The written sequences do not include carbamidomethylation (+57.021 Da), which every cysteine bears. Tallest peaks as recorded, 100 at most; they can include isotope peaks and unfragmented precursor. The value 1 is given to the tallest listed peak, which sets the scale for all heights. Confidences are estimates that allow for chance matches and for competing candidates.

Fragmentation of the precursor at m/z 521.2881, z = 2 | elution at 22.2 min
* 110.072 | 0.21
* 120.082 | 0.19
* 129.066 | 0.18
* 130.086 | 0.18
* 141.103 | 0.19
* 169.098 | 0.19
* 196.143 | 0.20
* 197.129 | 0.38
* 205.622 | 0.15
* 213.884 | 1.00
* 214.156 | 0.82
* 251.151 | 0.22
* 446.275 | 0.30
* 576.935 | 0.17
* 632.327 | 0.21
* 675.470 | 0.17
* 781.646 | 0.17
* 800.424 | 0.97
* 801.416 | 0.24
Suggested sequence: QIPAADASLR
ID confidence: good
PTMs: none | Elemental formula: C44H76N14O15 | Source protein: D-3-phosphoglycerate dehydrogenase (serA, P9WNX3) | Measured neutral mass: 1040.562 Da | Order not shown by the fragments: Q1-I2, P3-A4, A5-D6, A7-R10
What each peak is: 214.156: a2; 446.275: y4; 632.327: y6; 800.424: y8

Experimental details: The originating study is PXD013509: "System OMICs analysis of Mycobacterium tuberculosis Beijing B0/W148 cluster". Sample organism: Mycobacterium tuberculosis. Recorded for this sample: material: cells; medium: Middlebrook 7H9 with OADC; extract: whole-cell lysate, in-gel trypsin digest. The peptides result from digestion with trypsin. Measurements were performed with Q Exactive as the instrument.